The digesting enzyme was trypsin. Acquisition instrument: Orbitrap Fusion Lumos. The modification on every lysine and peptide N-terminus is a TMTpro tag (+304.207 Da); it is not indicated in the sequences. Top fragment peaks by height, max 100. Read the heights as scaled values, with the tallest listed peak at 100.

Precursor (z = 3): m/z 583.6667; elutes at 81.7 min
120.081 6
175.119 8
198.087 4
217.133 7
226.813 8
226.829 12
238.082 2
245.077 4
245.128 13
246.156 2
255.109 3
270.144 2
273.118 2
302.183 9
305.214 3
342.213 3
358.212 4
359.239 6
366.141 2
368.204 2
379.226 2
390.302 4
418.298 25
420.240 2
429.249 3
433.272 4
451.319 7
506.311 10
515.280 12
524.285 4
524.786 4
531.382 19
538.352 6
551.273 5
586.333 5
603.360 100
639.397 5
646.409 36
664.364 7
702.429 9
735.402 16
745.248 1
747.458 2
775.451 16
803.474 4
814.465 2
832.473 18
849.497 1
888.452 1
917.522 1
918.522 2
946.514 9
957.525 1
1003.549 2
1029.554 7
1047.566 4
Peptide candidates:
1. LLDEGNTVPFIAR [99%]
Share of listed intensity explained: 75%; Cleavages seen: 12 of 12; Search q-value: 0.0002
Annotation: 120.081 Imm-F; 175.119 y1; 217.133 PF-CO internal; 245.077 DE internal; 245.128 PF internal; 246.156 y2; 255.109 GNT-H2O internal; 273.118 GNT internal; 302.183 y5(2+); 305.214 intact tag; 342.213 y3-NH3; 358.212 PFI internal; 359.239 y3; 390.302 a1; 418.298 b1; 429.249 PFIA internal; 506.311 y4; 531.382 b2; 586.333 y5-NH3; 603.360 y5; 646.409 b3; 702.429 y6; 747.458 a4; 775.451 b4; 803.474 y7; 814.465 b5-H2O; 832.473 b5; 917.522 y8; 918.522 a6; 946.514 b6; 1029.554 b7-H2O; 1047.566 b7